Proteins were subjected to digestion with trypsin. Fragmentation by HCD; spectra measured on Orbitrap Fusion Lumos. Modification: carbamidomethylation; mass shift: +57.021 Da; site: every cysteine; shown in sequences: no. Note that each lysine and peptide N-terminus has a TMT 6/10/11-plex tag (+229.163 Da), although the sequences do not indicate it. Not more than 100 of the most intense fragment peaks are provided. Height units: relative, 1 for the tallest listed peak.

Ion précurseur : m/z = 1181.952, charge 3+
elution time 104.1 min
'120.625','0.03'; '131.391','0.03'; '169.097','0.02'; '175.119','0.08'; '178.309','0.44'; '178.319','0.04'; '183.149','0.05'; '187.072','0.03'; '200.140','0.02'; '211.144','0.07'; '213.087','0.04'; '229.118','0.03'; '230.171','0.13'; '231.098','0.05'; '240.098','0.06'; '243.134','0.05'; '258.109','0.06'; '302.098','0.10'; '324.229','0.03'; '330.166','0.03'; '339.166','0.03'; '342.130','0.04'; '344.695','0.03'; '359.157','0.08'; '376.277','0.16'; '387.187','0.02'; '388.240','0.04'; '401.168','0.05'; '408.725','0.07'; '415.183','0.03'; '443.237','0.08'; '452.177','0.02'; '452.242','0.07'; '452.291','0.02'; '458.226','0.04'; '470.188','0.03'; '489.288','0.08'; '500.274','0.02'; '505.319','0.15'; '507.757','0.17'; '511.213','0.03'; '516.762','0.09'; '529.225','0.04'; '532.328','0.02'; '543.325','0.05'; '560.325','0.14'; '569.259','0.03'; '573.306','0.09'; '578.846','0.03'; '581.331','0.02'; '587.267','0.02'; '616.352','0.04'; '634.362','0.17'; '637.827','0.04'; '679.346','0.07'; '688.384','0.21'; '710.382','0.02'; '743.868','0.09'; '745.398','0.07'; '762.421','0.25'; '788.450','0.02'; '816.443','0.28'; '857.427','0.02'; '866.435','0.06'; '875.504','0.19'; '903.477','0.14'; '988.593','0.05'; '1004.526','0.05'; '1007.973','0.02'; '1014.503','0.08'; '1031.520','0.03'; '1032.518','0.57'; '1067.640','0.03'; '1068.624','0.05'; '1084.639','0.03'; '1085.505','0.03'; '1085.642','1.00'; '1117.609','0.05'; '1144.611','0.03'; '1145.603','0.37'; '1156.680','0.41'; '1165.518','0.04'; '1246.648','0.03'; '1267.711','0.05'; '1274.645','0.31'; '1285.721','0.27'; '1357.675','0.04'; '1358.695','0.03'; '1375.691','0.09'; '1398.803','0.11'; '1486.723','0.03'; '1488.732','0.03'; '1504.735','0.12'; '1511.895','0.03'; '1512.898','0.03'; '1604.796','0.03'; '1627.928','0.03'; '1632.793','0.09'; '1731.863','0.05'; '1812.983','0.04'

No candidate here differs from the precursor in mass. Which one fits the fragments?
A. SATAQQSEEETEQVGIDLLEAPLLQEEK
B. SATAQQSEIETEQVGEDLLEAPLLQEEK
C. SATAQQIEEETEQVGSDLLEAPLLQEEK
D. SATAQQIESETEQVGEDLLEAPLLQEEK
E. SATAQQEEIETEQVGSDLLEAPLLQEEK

Final answer: B, SATAQQSEIETEQVGEDLLEAPLLQEEK. Ion types: b and y; matched: 20 for A, 27 for B, 18 for C, 25 for D and 18 for E.

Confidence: very high, 99%
Peak assignments: 376.277 (y1), 505.319 (y2), 634.362 (y3), 762.421 (y4), 875.504 (y5), 988.593 (y6), 1085.642 (y7), 543.325 (y7++), 1156.680 (y8), 578.846 (y8++), 1285.721 (y9), 1398.803 (y10), 1511.895 (y11), 1812.983 (y14), 388.240 (b2), 489.288 (b3), 560.325 (b4), 688.384 (b5), 816.443 (b6), 903.477 (b7), 1032.518 (b8), 1145.603 (b9), 1274.645 (b10), 1375.691 (b11), 1504.735 (b12), 1632.793 (b13), 1731.863 (b14), 616.352 (y3-H2O), 745.398 (y4-NH3), 1067.640 (y7-H2O), 1068.624 (y7-NH3), 1267.711 (y9-H2O), 1014.503 (b8-H2O), 1357.675 (b11-H2O), 1486.723 (b12-H2O), 532.328 (a4), 788.450 (a6), 1004.526 (a8), 1117.609 (a9), 1246.648 (a10), 1604.796 (a13), 169.097 (internal-AP), 183.149 (internal-PL-CO), 187.072 (internal-GE), 211.144 (internal-PL), 213.087 (internal-ET-H2O), 229.118 (internal-DL), 231.098 (internal-ET), 240.098 (internal-EQ-H2O), 243.134 (internal-EI), 258.109 (internal-EQ), 302.098 (internal-GED), 324.229 (internal-PLL), 330.166 (internal-SEI), 359.157 (internal-TEQ), 401.168 (internal-VGED), 415.183 (internal-GEDL), 452.291 (internal-PLLQ), 458.226 (internal-QSEI), 581.331 (internal-PLLQE), 230.171 (intact tag), 1512.898 (y11 isotope)